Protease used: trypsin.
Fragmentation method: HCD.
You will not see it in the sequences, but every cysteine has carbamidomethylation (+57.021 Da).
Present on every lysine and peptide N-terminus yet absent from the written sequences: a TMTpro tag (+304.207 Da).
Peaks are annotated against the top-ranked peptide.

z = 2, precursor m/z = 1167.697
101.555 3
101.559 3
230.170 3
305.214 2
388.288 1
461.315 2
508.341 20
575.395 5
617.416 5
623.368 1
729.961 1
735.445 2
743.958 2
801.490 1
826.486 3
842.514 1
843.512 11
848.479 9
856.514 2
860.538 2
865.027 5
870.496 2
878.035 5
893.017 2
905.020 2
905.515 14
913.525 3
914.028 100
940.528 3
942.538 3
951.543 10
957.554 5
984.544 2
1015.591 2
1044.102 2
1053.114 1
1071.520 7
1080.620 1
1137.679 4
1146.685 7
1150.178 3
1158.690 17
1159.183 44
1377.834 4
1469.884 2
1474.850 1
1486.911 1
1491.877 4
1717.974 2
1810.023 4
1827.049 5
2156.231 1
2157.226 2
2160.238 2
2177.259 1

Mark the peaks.
305.214 whole tag; 461.315 b1; 508.341 y2; 617.416 b2; 623.368 y3; 735.445 b7-NH3^2; 743.958 b7^2; 826.486 b4-NH3; 843.512 b4; 848.479 y5; 856.514 b9^2; 870.496 internal PENPK; 905.020 b10-H2O^2; 905.515 b10-NH3^2; 914.028 b10^2; 940.528 b5-NH3; 942.538 b11^2; 957.554 b5; 1158.690 parent-H2O^2; 1159.183 parent-NH3^2; 1377.834 y7; 1469.884 b7-NH3; 1474.850 y8-NH3; 1486.911 b7; 1491.877 y8; 1717.974 y10; 1810.023 b10-NH3; 1827.049 b10

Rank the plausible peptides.
RRPENPKPQDGK
Estimated confidence: 99%